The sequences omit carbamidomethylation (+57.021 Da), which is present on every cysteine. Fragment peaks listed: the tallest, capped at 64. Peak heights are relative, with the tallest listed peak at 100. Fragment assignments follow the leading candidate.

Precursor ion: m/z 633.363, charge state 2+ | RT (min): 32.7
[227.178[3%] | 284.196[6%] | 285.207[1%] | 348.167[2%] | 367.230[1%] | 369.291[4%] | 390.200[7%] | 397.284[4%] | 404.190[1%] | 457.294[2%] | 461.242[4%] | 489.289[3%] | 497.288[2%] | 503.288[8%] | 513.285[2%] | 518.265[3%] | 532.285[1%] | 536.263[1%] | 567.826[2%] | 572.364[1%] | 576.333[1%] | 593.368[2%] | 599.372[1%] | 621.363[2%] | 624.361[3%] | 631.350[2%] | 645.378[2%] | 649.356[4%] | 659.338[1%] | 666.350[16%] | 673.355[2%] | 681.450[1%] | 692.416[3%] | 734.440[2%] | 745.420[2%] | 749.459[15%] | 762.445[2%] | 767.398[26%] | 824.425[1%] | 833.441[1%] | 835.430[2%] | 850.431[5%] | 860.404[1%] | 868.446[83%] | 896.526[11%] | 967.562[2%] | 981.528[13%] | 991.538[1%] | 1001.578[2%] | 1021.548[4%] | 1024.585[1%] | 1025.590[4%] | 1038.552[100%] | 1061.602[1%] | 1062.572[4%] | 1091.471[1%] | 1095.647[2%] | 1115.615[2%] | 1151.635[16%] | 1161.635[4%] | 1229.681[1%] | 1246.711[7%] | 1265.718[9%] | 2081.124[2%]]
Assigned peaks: 593.368 = y5, 749.459 = y7, 896.526 = y8, 967.562 = y9, 1024.585 = y10, 624.361 = prec-H2O++
Proposed peptide: LGAGAFGVVYLAK
Confidence: 0.90
Mods: none
Measured neutral mass: 1264.711 Da
Probable second peptide in the scan: LLGITTYLADGK (2+), giving 227.178 = b2, 284.196 = b3, 390.200 = y4, 397.284 = b4, 666.350 = y6, 762.445 = b7, 767.398 = y7, 868.446 = y8, 981.528 = y9, 1038.552 = y10, 1151.635 = y11

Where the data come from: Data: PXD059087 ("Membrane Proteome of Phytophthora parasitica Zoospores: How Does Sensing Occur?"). The origin of the sample is Phytophthora nicotianae. The sample: material: zoospore flagella membrane fraction; time: zoospore stage; medium: V8 liquid medium, then 2% water agar for 7 days, zoospores released in water; extract: membrane-enriched (Mem-PER), SDS-PAGE gel band in-gel tryptic digest. Protease: trypsin. Acquisition instrument: timsTOF Pro.